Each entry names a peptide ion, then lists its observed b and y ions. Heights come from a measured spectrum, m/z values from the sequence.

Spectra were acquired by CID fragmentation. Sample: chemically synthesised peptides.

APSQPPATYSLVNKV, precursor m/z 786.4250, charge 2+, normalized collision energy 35
256.129 (Intensität 10) <b3+>, 360.224 (Intensität 40) <y3+>, 384.188 (Intensität 210) <b4+>, 459.293 (Intensität 30) <y4+>, 462.263 (Intensität 10) <y8++>
481.241 (Intensität 30) <b5+>, 546.308 (Intensität 20) <y10++>, 572.377 (Intensität 40) <y5+>, 578.293 (Intensität 20) <b6+>, 594.835 (Intensität 430) <y11++>
649.330 (Intensität 150) <b7+>, 658.864 (Intensität 60) <y12++>, 659.409 (Intensität 70) <y6+>, 702.380 (Intensität 120) <y13++>, 727.886 (Intensität 200) <b14++>
750.378 (Intensität 170) <b8+>, 822.472 (Intensität 50) <y7+>, 913.441 (Intensität 50) <b9+>, 923.520 (Intensität 90) <y8+>, 994.557 (Intensität 30) <y9+>
1000.473 (Intensität 50) <b10+>, 1091.609 (Intensität 140) <y10+>, 1113.557 (Intensität 80) <b11+>, 1188.662 (Intensität 1000) <y11+>, 1212.626 (Intensität 120) <b12+>
1326.669 (Intensität 40) <b13+>, 1403.753 (Intensität 40) <y13+>

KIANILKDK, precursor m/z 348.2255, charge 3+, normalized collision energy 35
147.113 (Intensität 140) <y1+>, 157.115 (Intensität 100) <b3++>, 195.621 (Intensität 20) <y3++>, 242.186 (Intensität 20) <b2+>, 252.163 (Intensität 90) <y4++>
262.140 (Intensität 90) <y2+>, 270.679 (Intensität 50) <b5++>, 308.705 (Intensität 40) <y5++>, 313.223 (Intensität 20) <b3+>, 327.221 (Intensität 40) <b6++>
365.727 (Intensität 30) <y6++>, 390.235 (Intensität 300) <y3+>, 391.268 (Intensität 90) <b7++>, 401.245 (Intensität 530) <y7++>, 427.266 (Intensität 60) <b4+>
448.782 (Intensität 260) <b8++>, 457.787 (Intensität 1000) <y8++>, 503.319 (Intensität 220) <y4+>, 540.350 (Intensität 100) <b5+>, 616.403 (Intensität 30) <y5+>
653.434 (Intensität 20) <b6+>, 730.446 (Intensität 30) <y6+>

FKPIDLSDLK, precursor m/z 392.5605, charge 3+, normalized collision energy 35
147.113 (Intensität 40) <y1+>, 231.632 (Intensität 70) <y4++>, 243.657 (Intensität 20) <b4++>, 260.197 (Intensität 780) <y2+>, 276.171 (Intensität 160) <b2+>
288.174 (Intensität 300) <y5++>, 301.171 (Intensität 490) <b5++>, 345.687 (Intensität 120) <y6++>, 357.713 (Intensität 240) <b6++>, 373.223 (Intensität 40) <b3+>
375.224 (Intensität 220) <y3+>, 401.229 (Intensität 30) <b7++>, 402.229 (Intensität 10) <y7++>, 450.755 (Intensität 160) <y8++>, 458.742 (Intensität 1000) <b8++>
462.256 (Intensität 780) <y4+>, 486.307 (Intensität 70) <b4+>, 514.803 (Intensität 40) <y9++>, 515.284 (Intensität 40) <b9++>, 575.340 (Intensität 290) <y5+>
601.334 (Intensität 360) <b5+>, 690.367 (Intensität 70) <y6+>, 714.419 (Intensität 40) <b6+>

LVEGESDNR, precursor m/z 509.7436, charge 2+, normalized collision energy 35
175.119 (Intensität 20) <y1+>, 213.160 (Intensität 280) <b2+>, 246.114 (Intensität 40) <y4++>, 289.162 (Intensität 120) <y2+>, 342.202 (Intensität 90) <b3+>
399.224 (Intensität 40) <b4+>, 403.667 (Intensität 100) <y7++>, 404.189 (Intensität 60) <y3+>, 453.202 (Intensität 70) <y8++>, 491.221 (Intensität 770) <y4+>
528.266 (Intensität 60) <b5+>, 615.298 (Intensität 40) <b6+>, 620.263 (Intensität 60) <y5+>, 677.285 (Intensität 340) <y6+>, 730.325 (Intensität 130) <b7+>
806.328 (Intensität 1000) <y7+>, 844.368 (Intensität 10) <b8+>, 905.396 (Intensität 40) <y8+>

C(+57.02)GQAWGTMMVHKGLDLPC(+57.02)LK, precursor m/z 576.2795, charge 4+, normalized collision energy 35
210.617 (Intensität 10) <y3++>, 218.059 (Intensität 20) <b2+>, 259.144 (Intensität 20) <y4++>, 260.197 (Intensität 10) <y2+>, 315.686 (Intensität 10) <y5++>
346.118 (Intensität 80) <b3+>, 348.535 (Intensität 10) <y9+++>, 373.199 (Intensität 10) <y6++>, 394.222 (Intensität 20) <y10+++>, 417.155 (Intensität 60) <b4+>
420.228 (Intensität 20) <y3+>, 427.245 (Intensität 50) <y11+++>, 429.741 (Intensität 40) <y7++>, 458.252 (Intensität 20) <y8++>, 463.207 (Intensität 40) <b12+++>
470.925 (Intensität 110) <y12+++>, 482.214 (Intensität 20) <b13+++>, 514.605 (Intensität 250) <y13+++>, 517.280 (Intensität 170) <y4+>, 519.909 (Intensität 100) <b14+++>
522.299 (Intensität 80) <y9++>, 548.287 (Intensität 200) <y14+++>, 558.251 (Intensität 270) <b15+++>, 567.295 (Intensität 1000) <y15+++>, 590.829 (Intensität 180) <y10++>
595.946 (Intensität 40) <b16+++>, 603.234 (Intensität 50) <b5+>, 628.297 (Intensität 20) <b17+++>, 629.321 (Intensität 180) <y16+++>, 630.364 (Intensität 110) <y5+>
640.363 (Intensität 390) <y11++>, 653.000 (Intensität 140) <y17+++>, 660.256 (Intensität 60) <b6+>, 681.640 (Intensität 40) <b18+++>, 694.307 (Intensität 20) <b12++>
695.686 (Intensität 110) <y18+++>, 705.883 (Intensität 560) <y12++>, 714.693 (Intensität 80) <y19+++>, 719.335 (Intensität 30) <b19+++>, 722.818 (Intensität 20) <b13++>
745.391 (Intensität 80) <y6+>, 761.304 (Intensität 70) <b7+>, 771.404 (Intensität 350) <y13++>, 779.360 (Intensität 60) <b14++>, 821.927 (Intensität 90) <y14++>
836.873 (Intensität 40) <b15++>, 850.438 (Intensität 170) <y15++>, 858.475 (Intensität 20) <y7+>, 892.344 (Intensität 40) <b8+>, 893.415 (Intensität 40) <b16++>
915.497 (Intensität 40) <y8+>, 943.478 (Intensität 20) <y16++>, 1023.385 (Intensität 20) <b9+>

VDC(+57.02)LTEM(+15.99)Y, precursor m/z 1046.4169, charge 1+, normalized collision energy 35
329.117 (Intensität 110) <y2+>, 375.133 (Intensität 60) <b3+>, 458.159 (Intensität 110) <y3+>, 488.217 (Intensität 60) <b4+>, 559.207 (Intensität 300) <y4+>
589.265 (Intensität 110) <b5+>, 672.291 (Intensität 160) <y5+>, 718.308 (Intensität 560) <b6+>, 832.322 (Intensität 420) <y6+>, 865.343 (Intensität 1000) <b7+>
947.349 (Intensität 30) <y7+>

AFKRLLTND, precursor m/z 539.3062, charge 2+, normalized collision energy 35
219.113 (Intensität 27) <b2+>, 248.088 (Intensität 82) <y2+>, 347.208 (Intensität 247) <b3+>, 349.135 (Intensität 110) <y3+>, 365.242 (Intensität 82) <b6++>
415.766 (Intensität 233) <b7++>, 430.253 (Intensität 370) <y7++>, 462.219 (Intensität 1000) <y4+>, 472.787 (Intensität 370) <b8++>, 503.309 (Intensität 343) <b4+>
503.788 (Intensität 288) <y8++>, 616.393 (Intensität 110) <b5+>, 729.477 (Intensität 521) <b6+>, 731.405 (Intensität 205) <y6+>, 830.525 (Intensität 68) <b7+>
859.500 (Intensität 110) <y7+>, 944.568 (Intensität 41) <b8+>

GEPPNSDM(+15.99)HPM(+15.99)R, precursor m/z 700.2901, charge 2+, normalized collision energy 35
419.207 (Intensität 20) <y3+>, 607.258 (Intensität 1000) <y10++>, 981.373 (Intensität 20) <b9+>, 1116.456 (Intensität 10) <y9+>

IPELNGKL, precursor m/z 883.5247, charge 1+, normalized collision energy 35
340.187 (Intensität 80) <b3+>, 431.261 (Intensität 80) <y4+>, 453.271 (Intensität 50) <b4+>, 544.345 (Intensität 140) <y5+>, 567.314 (Intensität 180) <b5+>
624.335 (Intensität 80) <b6+>, 673.388 (Intensität 100) <y6+>, 752.430 (Intensität 1000) <b7+>, 770.441 (Intensität 290) <y7+>

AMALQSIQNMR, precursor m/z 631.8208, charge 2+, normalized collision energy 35
203.085 (Intensität 90) <b2+>, 274.122 (Intensität 250) <b3+>, 306.159 (Intensität 100) <y2+>, 387.206 (Intensität 200) <b4+>, 420.202 (Intensität 340) <y3+>
438.721 (Intensität 120) <y7++>, 495.263 (Intensität 190) <y8++>, 515.265 (Intensität 240) <b5+>, 530.782 (Intensität 330) <y9++>, 548.261 (Intensität 620) <y4+>
596.302 (Intensität 40) <y10++>, 602.297 (Intensität 120) <b6+>, 661.345 (Intensität 290) <y5+>, 715.381 (Intensität 170) <b7+>, 748.377 (Intensität 1000) <y6+>
843.439 (Intensität 140) <b8+>, 876.436 (Intensität 800) <y7+>, 957.482 (Intensität 80) <b9+>, 989.520 (Intensität 150) <y8+>, 1060.557 (Intensität 150) <y9+>
1088.523 (Intensität 90) <b10+>

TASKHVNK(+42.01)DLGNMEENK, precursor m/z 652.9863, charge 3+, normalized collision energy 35
260.124 (Intensität 30) <b3+>, 261.156 (Intensität 150) <y2+>, 325.644 (Intensität 10) <y5++>, 369.698 (Intensität 50) <b7++>, 382.666 (Intensität 10) <y6++>
390.198 (Intensität 80) <y3+>, 411.177 (Intensität 60) <y7++>, 454.751 (Intensität 210) <b8++>, 467.719 (Intensität 120) <y8++>, 512.265 (Intensität 810) <b9++>
519.241 (Intensität 160) <y4+>, 525.278 (Intensität 70) <b5+>, 568.807 (Intensität 750) <b10++>, 597.317 (Intensität 220) <b11++>, 610.285 (Intensität 110) <y10++>
624.346 (Intensität 260) <b6+>, 667.306 (Intensität 30) <y11++>, 716.840 (Intensität 60) <y12++>, 719.859 (Intensität 200) <b13++>, 738.389 (Intensität 90) <b7+>
764.324 (Intensität 270) <y6+>, 784.380 (Intensität 280) <b14++>, 785.370 (Intensität 250) <y13++>, 821.346 (Intensität 930) <y7+>, 848.902 (Intensität 450) <b15++>
892.933 (Intensität 1000) <y15++>, 905.923 (Intensität 380) <b16++>, 908.495 (Intensität 50) <b8+>, 928.452 (Intensität 40) <y16++>, 934.430 (Intensität 360) <y8+>
1023.522 (Intensität 60) <b9+>, 1049.457 (Intensität 240) <y9+>, 1136.606 (Intensität 30) <b10+>, 1219.562 (Intensität 40) <y10+>

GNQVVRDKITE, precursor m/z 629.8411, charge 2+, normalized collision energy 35
249.108 (Intensität 140) <y2+>, 300.130 (Intensität 80) <b3+>, 362.192 (Intensität 20) <y3+>, 381.211 (Intensität 10) <y6++>, 399.199 (Intensität 70) <b4+>
430.745 (Intensität 10) <y7++>, 449.249 (Intensität 70) <b8++>, 480.280 (Intensität 20) <y8++>, 490.287 (Intensität 100) <y4+>, 498.267 (Intensität 100) <b5+>
505.791 (Intensität 1000) <b9++>, 544.309 (Intensität 70) <y9++>, 556.315 (Intensität 450) <b10++>, 601.330 (Intensität 40) <y10++>, 605.314 (Intensität 30) <y5+>
654.368 (Intensität 60) <b6+>, 761.415 (Intensität 110) <y6+>, 769.395 (Intensität 120) <b7+>, 860.484 (Intensität 170) <y7+>, 897.490 (Intensität 250) <b8+>
959.552 (Intensität 90) <y8+>, 1010.574 (Intensität 320) <b9+>

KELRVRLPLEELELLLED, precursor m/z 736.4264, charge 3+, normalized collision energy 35
263.087 (Intensität 30) <y2+>, 376.171 (Intensität 40) <y3+>, 489.255 (Intensität 10) <y4+>, 602.340 (Intensität 50) <y5+>, 682.406 (Intensität 50) <b11++>
803.470 (Intensität 100) <b13++>, 860.012 (Intensität 310) <b14++>, 916.554 (Intensität 1000) <b15++>, 973.509 (Intensität 920) <y8+>, 975.567 (Intensität 10) <y16++>
1037.617 (Intensität 50) <b17++>